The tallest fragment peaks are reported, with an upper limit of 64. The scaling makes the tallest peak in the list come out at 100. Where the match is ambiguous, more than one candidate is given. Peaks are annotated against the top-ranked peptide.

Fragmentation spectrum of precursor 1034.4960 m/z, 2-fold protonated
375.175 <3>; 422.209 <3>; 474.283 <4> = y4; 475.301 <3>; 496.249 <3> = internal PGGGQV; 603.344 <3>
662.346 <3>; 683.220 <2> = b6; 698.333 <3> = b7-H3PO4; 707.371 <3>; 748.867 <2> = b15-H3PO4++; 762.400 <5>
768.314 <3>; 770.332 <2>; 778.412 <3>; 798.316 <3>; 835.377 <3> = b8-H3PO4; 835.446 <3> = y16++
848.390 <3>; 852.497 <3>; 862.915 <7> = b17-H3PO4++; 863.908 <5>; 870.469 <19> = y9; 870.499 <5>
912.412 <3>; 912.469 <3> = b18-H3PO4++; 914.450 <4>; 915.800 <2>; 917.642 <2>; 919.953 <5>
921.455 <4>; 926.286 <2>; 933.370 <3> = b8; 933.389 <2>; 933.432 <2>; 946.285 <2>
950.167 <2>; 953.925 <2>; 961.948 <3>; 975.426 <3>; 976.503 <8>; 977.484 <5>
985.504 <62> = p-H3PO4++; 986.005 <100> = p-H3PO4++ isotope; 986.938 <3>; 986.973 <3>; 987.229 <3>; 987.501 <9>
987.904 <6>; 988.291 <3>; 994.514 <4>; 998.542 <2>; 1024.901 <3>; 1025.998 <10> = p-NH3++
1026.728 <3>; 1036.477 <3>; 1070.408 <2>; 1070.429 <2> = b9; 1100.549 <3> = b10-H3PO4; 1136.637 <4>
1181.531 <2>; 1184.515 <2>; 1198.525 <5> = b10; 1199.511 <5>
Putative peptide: C[Propionamide]GS[Phospho]LGNIHHKPGGGQVEVK
Probability: 90%
Formula: C84H139N28O29PS | Theoretical neutral mass: 2066.9721 Da | Precursor error: +2.6 ppm | Cleavages seen: 6 of 18 | Protein match: Microtubule-associated protein tau (MAPT, P10636) | Species: Homo sapiens | Precursor neutral mass: 2066.977 Da

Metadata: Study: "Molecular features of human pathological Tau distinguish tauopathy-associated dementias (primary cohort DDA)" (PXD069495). In terms of species, the sample is from Homo sapiens. Proteins were proteolysed with trypsin. For these measurements the instrument was timsTOF Pro.